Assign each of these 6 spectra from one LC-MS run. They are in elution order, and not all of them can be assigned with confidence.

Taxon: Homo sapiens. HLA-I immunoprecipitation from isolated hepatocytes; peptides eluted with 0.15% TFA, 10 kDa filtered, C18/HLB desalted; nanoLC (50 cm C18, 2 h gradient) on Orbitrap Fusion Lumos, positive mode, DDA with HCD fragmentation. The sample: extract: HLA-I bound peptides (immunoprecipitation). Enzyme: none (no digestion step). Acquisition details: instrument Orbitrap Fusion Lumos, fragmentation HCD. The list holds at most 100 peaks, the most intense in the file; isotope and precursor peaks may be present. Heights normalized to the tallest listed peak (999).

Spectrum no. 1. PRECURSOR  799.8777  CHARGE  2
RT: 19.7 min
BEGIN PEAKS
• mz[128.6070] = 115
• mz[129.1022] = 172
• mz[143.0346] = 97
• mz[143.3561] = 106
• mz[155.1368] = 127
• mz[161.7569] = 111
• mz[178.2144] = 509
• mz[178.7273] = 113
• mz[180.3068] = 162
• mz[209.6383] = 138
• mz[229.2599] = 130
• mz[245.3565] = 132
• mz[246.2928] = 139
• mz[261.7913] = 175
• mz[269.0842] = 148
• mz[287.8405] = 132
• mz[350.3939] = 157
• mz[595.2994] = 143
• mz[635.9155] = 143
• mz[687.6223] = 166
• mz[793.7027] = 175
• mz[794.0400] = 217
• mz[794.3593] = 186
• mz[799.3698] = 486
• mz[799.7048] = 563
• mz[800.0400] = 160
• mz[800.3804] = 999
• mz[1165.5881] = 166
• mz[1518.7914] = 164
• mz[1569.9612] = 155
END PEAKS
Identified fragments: -
Proposed sequence: not identified

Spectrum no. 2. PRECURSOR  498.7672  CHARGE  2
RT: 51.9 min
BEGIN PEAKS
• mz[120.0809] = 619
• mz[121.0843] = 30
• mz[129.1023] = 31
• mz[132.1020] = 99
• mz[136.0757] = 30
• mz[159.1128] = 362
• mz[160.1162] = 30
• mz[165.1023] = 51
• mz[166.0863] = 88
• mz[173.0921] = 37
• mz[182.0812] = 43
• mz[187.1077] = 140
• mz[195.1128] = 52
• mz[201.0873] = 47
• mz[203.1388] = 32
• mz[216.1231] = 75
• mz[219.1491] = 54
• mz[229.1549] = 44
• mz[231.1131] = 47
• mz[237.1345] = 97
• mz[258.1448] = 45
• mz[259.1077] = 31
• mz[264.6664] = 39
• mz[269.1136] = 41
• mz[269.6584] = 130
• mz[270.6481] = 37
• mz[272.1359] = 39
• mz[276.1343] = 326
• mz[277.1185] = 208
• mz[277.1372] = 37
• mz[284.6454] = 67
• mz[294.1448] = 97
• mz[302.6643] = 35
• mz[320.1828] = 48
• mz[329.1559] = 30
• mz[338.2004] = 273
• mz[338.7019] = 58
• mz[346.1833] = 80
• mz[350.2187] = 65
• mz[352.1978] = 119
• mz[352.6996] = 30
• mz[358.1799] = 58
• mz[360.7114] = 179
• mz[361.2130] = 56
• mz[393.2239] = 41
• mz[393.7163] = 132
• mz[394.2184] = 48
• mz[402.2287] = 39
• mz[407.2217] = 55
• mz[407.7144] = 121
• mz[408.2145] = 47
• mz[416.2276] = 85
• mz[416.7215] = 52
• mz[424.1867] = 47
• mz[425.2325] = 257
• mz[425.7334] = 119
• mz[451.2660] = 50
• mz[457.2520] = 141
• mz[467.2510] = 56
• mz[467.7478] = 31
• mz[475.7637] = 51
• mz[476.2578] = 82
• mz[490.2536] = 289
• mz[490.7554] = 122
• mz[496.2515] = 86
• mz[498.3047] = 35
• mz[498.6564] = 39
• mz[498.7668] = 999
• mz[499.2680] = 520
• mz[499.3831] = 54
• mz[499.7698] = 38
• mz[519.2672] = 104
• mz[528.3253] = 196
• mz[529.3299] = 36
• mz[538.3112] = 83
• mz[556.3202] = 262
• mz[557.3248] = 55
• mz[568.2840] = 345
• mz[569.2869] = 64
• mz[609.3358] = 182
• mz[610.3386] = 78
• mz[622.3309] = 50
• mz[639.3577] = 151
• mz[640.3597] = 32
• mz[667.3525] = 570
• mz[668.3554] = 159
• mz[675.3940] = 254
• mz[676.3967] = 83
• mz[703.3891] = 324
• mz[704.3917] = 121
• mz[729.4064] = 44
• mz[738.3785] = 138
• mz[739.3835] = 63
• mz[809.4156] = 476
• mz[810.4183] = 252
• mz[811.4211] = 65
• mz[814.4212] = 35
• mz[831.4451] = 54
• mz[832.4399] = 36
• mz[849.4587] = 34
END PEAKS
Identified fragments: -
Proposed sequence: no peptide assigned

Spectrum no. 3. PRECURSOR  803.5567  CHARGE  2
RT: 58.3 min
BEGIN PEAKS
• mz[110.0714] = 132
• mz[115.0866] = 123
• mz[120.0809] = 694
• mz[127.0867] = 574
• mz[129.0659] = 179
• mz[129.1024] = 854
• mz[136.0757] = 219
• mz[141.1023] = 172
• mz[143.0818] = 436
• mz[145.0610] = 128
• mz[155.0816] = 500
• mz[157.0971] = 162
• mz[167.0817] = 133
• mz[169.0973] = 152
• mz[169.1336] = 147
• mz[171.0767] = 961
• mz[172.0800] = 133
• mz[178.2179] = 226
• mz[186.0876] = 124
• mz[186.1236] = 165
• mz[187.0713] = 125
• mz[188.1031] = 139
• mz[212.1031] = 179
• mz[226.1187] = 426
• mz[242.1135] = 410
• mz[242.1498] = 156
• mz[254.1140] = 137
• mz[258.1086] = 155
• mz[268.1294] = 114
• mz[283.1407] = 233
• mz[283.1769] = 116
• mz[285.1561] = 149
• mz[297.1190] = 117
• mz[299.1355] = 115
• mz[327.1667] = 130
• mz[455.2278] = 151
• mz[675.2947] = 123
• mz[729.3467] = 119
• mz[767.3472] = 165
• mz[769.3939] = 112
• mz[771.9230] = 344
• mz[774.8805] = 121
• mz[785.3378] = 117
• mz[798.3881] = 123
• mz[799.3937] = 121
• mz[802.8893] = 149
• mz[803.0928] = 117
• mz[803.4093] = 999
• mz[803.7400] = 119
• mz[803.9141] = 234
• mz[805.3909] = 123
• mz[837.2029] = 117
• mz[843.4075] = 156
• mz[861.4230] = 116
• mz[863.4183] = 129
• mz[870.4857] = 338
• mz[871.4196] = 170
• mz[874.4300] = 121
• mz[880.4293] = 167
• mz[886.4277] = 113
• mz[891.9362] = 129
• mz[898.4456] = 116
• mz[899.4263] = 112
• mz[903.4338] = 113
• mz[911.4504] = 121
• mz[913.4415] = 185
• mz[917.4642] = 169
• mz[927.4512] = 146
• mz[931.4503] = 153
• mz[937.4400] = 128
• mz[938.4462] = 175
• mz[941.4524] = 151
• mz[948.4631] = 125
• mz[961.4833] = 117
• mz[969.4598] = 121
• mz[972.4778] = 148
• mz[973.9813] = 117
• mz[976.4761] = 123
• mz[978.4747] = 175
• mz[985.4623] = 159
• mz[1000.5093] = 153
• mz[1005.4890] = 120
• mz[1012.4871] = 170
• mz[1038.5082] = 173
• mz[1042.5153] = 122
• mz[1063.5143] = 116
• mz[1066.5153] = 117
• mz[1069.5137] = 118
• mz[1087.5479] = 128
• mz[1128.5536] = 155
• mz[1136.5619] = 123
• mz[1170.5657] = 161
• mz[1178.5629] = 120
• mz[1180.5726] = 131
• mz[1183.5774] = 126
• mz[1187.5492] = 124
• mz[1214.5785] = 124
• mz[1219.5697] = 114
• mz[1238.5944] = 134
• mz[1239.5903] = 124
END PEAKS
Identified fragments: -
Proposed sequence: unidentified

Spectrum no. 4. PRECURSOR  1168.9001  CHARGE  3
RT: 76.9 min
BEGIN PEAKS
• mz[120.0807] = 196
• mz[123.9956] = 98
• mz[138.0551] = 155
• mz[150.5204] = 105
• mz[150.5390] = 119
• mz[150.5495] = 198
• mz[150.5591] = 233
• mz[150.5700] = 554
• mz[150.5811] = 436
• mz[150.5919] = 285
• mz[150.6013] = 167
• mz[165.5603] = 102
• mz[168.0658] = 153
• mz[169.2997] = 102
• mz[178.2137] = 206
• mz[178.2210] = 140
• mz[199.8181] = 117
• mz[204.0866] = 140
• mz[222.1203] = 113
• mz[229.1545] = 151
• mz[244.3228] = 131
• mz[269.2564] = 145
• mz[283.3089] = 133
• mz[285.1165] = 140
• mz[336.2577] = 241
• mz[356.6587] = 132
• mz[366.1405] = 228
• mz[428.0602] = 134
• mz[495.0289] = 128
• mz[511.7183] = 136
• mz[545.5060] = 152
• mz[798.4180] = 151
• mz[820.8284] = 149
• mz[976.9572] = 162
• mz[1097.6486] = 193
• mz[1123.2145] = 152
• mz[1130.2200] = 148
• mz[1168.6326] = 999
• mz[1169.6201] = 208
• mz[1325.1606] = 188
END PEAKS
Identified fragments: -
Proposed sequence: unknown

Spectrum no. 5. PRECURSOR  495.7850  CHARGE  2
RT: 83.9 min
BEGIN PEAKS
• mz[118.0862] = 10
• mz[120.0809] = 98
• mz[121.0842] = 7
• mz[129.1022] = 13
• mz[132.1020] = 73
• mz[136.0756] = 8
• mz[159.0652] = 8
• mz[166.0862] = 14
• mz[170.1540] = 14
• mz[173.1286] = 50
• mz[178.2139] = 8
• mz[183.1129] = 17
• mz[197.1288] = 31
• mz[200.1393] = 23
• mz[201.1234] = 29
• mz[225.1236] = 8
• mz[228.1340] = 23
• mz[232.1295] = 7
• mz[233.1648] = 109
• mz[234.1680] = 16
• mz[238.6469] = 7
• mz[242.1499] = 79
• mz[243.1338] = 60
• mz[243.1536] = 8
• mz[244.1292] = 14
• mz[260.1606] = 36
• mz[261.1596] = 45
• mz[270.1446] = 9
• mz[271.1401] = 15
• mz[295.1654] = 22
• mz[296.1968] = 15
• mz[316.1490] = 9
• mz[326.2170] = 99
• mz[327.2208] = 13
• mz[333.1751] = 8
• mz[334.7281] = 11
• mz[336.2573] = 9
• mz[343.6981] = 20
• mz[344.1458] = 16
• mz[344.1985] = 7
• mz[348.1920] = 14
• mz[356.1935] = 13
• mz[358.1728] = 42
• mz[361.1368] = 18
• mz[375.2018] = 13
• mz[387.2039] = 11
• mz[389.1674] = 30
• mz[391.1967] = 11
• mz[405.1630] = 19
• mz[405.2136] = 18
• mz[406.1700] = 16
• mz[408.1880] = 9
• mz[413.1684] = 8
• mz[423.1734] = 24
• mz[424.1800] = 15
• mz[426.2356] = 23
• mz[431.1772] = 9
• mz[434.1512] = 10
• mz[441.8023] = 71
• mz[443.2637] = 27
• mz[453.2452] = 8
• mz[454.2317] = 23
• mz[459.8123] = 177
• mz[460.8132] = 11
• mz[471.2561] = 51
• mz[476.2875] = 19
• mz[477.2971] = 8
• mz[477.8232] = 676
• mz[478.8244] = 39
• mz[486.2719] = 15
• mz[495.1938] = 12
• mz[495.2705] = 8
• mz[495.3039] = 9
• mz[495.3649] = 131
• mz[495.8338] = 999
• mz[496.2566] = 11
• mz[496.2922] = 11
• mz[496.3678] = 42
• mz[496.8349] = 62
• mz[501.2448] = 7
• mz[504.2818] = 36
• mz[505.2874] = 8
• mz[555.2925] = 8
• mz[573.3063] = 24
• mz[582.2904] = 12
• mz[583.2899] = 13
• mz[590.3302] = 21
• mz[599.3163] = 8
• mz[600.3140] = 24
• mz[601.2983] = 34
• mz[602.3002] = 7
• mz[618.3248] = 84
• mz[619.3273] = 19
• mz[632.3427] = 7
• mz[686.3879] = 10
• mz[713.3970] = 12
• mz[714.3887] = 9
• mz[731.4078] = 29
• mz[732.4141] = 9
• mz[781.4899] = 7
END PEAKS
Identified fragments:
F immonium	120.0809
F immonium isotope	121.0842
y1	132.1020
a2	233.1648
a2 isotope	234.1680
y2-H2O	242.1499
y2-NH3	243.1338
y2-H2O isotope	243.1536
int. SGV	244.1292
y2	260.1606
b2	261.1596
int. GVN	271.1401
b3	348.1920
int. NIQ	356.1935
int. SGVN	358.1728
b4-H2O	387.2039
b4	405.2136
a5	476.2875
b5-H2O	486.2719
b5	504.2818
b5 isotope	505.2874
a6	590.3302
b6-H2O	600.3140
b6-NH3	601.2983
b6-NH3 isotope	602.3002
b6	618.3248
b6 isotope	619.3273
b7-H2O	713.3970
b7-NH3	714.3887
b7	731.4078
b7 isotope	732.4141
Proposed sequence: FLSGVNIQI
Assignment confidence: confident
Bonds covered: 7 of 8 | Protein: Beta-enolase (ENO3, P13929)

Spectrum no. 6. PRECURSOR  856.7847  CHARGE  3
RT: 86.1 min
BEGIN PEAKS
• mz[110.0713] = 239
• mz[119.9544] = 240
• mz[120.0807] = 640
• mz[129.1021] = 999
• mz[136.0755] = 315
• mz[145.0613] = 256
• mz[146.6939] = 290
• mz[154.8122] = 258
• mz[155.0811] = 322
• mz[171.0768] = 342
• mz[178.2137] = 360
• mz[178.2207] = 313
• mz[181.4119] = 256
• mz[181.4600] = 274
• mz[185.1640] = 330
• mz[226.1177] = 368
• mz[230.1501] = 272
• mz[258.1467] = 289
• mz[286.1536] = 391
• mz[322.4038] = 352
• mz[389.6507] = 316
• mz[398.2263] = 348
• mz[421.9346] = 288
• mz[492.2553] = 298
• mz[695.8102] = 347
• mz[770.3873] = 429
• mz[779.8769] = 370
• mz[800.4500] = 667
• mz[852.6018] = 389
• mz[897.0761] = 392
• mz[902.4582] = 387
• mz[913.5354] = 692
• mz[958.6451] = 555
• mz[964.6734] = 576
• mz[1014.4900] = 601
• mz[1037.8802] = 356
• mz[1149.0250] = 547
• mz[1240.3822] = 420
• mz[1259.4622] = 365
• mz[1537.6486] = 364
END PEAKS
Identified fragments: -
Proposed sequence: no peptide assigned